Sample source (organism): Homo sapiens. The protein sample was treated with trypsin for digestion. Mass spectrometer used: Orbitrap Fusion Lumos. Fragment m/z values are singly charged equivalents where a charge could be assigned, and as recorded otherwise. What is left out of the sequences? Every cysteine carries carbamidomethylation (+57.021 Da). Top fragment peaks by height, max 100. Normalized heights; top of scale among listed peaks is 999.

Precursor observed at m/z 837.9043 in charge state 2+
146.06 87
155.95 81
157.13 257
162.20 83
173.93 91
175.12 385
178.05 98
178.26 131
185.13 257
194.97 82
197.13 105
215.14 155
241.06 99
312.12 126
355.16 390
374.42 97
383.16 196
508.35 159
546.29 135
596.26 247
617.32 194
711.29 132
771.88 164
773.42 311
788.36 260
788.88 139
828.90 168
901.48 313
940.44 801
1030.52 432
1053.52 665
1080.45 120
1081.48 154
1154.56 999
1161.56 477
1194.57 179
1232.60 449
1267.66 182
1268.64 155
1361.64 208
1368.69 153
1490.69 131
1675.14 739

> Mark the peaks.
157.13 a(2)
175.12 y(1)
185.13 b(2)
546.29 y(4)
617.32 y(5)
773.42 y(6)
828.90 precursor-18^2+
901.48 y(7)
1030.52 y(8)
1161.56 y(9)
1232.60 y(10)
1361.64 y(11)
1490.69 y(12)

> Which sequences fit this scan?
ALEEAMEQK(fo)AELER (prob. 90%)

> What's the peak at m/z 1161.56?
mz=1161.56; ion=y(9); description=the last 9 residues (MEQKAELER), charge 1+

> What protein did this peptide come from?
Myosin-9 (MYH9, P35579), residues 1484 to 1497.